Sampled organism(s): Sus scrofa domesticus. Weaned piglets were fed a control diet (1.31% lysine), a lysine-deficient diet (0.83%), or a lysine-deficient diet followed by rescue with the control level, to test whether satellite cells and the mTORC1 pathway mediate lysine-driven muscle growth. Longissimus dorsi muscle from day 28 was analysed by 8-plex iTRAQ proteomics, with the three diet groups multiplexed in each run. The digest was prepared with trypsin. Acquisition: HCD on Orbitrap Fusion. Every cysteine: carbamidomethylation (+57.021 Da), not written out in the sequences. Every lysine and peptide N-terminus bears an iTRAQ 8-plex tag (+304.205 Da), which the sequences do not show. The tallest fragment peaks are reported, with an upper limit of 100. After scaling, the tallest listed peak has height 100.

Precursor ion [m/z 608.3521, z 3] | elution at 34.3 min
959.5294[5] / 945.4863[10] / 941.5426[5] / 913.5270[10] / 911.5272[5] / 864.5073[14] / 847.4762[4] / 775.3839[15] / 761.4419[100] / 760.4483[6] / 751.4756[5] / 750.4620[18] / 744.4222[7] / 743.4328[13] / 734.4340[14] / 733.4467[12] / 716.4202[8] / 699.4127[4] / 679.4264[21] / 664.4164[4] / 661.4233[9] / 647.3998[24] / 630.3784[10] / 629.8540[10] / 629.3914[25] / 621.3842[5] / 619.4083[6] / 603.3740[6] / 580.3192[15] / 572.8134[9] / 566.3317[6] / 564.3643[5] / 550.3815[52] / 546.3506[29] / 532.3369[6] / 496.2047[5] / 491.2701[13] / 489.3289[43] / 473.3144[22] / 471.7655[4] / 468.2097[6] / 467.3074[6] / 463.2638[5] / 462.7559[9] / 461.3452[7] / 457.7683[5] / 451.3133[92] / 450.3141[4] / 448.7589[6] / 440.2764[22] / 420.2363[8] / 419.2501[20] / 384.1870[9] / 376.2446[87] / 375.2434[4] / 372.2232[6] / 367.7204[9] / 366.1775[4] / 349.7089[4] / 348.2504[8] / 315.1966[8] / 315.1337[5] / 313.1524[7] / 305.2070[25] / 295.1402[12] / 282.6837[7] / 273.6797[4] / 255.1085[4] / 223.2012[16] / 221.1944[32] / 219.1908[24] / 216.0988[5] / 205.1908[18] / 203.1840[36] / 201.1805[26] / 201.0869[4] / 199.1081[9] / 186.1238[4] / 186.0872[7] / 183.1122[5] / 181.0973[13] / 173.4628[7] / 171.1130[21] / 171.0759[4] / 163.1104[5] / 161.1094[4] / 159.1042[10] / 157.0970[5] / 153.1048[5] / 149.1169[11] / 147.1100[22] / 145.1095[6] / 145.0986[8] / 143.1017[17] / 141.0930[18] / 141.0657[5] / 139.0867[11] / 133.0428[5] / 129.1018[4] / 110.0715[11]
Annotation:
* 171.1130 = internal LG
* 181.0973 = internal PT-18
* 186.0872 = internal NA
* 199.1081 = internal PT
* 201.0869 = internal AE
* 348.2504 = a1
* 376.2446 = b1
* 384.1870 = internal PTNA
* 451.3133 = y1
* 461.3452 = a2
* 489.3289 = b2
* 546.3506 = b3
* 550.3815 = y2
* 580.3192 = y8-17^2
* 629.3914 = b4-18
* 647.3998 = b4
* 661.4233 = y3-18
* 679.4264 = y3
* 733.4467 = y4-17
* 743.4328 = b5-18
* 744.4222 = b5-17
* 750.4620 = y4
* 761.4419 = b5
* 847.4762 = y5-17
* 864.5073 = y5
* 941.5426 = b7-18
* 959.5294 = b7
Leading candidate: ALGTNPTNAEVK, probability 99%
Elemental formula: C65[13C]14H135N21[15N]2O25 | Precursor mass error: -3.6 ppm | Share of listed intensity explained: 48% | Precursor neutral mass: 1822.034 Da | Stretches of unproven order: P6-T7